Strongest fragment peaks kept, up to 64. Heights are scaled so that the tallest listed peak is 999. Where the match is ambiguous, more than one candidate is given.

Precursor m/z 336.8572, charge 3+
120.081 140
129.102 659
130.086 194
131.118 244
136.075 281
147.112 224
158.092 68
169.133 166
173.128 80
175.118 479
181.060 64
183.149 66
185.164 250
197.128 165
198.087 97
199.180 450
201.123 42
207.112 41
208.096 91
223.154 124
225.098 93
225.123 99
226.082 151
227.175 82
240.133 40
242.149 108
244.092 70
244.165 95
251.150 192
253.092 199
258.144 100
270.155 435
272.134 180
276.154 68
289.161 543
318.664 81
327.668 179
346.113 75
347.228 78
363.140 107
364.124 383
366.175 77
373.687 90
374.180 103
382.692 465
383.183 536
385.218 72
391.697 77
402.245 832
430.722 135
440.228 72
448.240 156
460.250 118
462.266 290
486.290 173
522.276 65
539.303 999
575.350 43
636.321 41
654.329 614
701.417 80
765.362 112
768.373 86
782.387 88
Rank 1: LLQDHINR 99%
PTMs: none | Theoretical neutral mass: 1007.5512 Da | Precursor mass error: -1.4 ppm | Intensity explained: 59% | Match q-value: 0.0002 | Protein match: Protein translocation protein SEC63 (SEC63, P14906) | Protein positions: 305-312 | Taxon: Saccharomyces cerevisiae | Order taken from the database: none
Fragment annotation: 158.092 = y1-NH3, 175.118 = y1, 199.180 = a2, 223.154 = int. HI-CO, 225.098 = int. DH-CO, 227.175 = b2, 242.149 = int. LQ, 244.092 = int. QD, 251.150 = int. HI, 253.092 = int. DH, 270.155 = y4++, 272.134 = y2-NH3, 289.161 = y2, 318.664 = y5-H2O++, 327.668 = y5++, 366.175 = int. DHI, 382.692 = y6-H2O++, 383.183 = y6-NH3++, 385.218 = y3-NH3, 391.697 = y6++, 402.245 = y3, 448.240 = y7++, 522.276 = y4-NH3, 539.303 = y4, 636.321 = y5-H2O, 654.329 = y5, 765.362 = y6-NH3, 782.387 = y6

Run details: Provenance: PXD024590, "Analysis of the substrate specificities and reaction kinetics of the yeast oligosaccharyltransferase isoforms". Biological source: Saccharomyces cerevisiae. Immunopurified OST complexes (Ost4-1D4 tag) digested by FASP with trypsin; for site occupancy, peptides deglycosylated with EndoH; C18 ZipTip desalting; nanoLC C18 on Q Exactive, HCD data-dependent MS/MS (400–2000 m/z for occupancy, 800–2000 m/z for glycoprofiling). Proteolytic enzyme: trypsin. The measurements used Q Exactive as the mass spectrometer and HCD for fragmentation.